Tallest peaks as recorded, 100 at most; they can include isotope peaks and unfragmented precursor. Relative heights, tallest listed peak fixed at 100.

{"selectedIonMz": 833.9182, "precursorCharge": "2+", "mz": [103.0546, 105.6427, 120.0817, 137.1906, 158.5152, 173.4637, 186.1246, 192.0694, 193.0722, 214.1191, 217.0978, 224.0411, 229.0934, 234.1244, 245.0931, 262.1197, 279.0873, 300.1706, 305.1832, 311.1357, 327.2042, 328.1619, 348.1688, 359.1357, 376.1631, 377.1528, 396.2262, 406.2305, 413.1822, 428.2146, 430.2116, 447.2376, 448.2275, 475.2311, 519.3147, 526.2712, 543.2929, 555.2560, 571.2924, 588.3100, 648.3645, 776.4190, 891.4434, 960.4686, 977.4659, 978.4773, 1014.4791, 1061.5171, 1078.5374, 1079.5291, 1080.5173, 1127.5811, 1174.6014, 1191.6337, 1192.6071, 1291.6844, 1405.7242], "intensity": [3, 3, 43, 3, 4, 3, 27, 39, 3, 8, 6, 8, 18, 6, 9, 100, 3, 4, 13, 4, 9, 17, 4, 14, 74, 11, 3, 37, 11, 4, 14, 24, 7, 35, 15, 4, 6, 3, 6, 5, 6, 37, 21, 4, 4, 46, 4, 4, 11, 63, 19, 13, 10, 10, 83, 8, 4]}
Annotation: y(3) = 305.1832 | y(4) = 406.2305 | y(5) = 519.3147 | y(6) = 648.3645 | y(8) = 776.4190 | y(9) = 891.4434 | y(10) = 978.4773 | y(11) = 1079.5291 | y(12) = 1192.6071 | y(13) = 1291.6844 | y(14) = 1405.7242 | b(2) = 262.1197 | b(3) = 376.1631 | b(4) = 475.2311 | b(5) = 588.3100 | y(10)-H2O = 960.4686 | y(11)-H2O = 1061.5171 | y(12)-H2O = 1174.6014 | b(2)-NH3 = 245.0931 | b(3)-NH3 = 359.1357 | b(5)-NH3 = 571.2924 | a(2) = 234.1244 | a(3) = 348.1688 | a(4) = 447.2376 | int NV-CO = 186.1246 | int NV = 214.1191 | int NN = 229.0934 | int NVL = 327.2042 | int NNV = 328.1619 | Imm-F = 120.0817
Best candidate: FNNVLTSN[+0.9840]GAEITGTK
Estimated probability: 99%
Alternatives: nothing close
PTMs: deamidation on N8 | Formula: C71H115N19O27 | Calculated monoisotopic mass: 1665.8210 Da | Precursor error: +0.5 ppm | Explained intensity: 78% | Bonds covered: 11 of 15 | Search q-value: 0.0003 | Source protein: Small ribosomal subunit protein bS6 (rpsF, P21468) | Location: 26-41 | Species: Bacillus subtilis | Measured neutral mass: 1665.822 Da | Residues whose order the peaks leave open: F1-N2, G9-A10, G14-K16

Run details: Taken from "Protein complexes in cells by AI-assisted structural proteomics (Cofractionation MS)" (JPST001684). This sample is of Bacillus subtilis subsp. subtilis str. 168 origin. Sample details: strain: 168. Peptides were generated by digestion with trypsin. Spectra were acquired on Q Exactive.